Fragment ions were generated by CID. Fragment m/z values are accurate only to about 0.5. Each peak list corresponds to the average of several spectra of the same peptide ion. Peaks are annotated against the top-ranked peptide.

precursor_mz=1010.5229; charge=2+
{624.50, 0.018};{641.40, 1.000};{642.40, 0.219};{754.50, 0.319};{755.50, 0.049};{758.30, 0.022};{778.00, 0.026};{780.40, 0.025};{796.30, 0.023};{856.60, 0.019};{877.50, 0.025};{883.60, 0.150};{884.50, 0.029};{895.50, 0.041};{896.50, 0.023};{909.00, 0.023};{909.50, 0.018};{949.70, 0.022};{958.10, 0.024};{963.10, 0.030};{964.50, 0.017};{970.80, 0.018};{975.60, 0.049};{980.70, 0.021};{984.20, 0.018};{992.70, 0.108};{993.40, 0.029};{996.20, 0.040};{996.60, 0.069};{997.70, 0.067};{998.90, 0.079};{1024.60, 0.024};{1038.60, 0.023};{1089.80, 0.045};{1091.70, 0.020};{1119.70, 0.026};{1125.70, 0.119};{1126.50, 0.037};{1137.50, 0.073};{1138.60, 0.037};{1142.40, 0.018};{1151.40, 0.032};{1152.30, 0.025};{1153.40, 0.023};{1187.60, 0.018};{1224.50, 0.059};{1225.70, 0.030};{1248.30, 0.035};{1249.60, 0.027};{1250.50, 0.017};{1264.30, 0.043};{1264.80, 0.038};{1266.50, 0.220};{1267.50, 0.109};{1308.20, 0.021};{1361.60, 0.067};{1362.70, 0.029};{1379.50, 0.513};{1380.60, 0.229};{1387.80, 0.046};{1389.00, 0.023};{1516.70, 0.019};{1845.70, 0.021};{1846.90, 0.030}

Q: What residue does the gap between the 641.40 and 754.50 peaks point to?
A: Gap: 113.10 | Match: leucine or isoleucine (L/I) | Residue mass: 113.08

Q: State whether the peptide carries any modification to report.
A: None to report.

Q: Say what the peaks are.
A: y5 at 641.40, y5 13C at 642.40, y6 at 754.50, y6 13C at 755.50, b7 at 796.30, b8-H2O at 877.50, y7 at 883.60, y7 13C at 884.50, b8 at 895.50, y8 at 996.60, b9 at 1024.60, b10-H2O at 1119.70, y9 at 1125.70, y9 13C at 1126.50, b10 at 1137.50, b10 13C at 1138.60, b11 at 1266.50, b11 13C at 1267.50, b12-H2O at 1361.60, b12-H2O 13C at 1362.70, b12 at 1379.50, b12 13C at 1380.60, y11 at 1387.80, y11 13C at 1389.00

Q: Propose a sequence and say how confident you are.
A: LDAGFEYVELEIPQQLR
Chance of being right: 99%

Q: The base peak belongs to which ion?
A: The identity of the m/z 641.40 peak is y5: the last 5 residues (PQQLR), charge 1+.

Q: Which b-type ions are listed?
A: b7, b8, b9, b10, b11 and b12.

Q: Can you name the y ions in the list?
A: y5, y6, y7, y8, y9 and y11.

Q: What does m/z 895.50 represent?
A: m/z 895.50 is due to b8, that is, the first 8 residues (LDAGFEYV), charge 1+.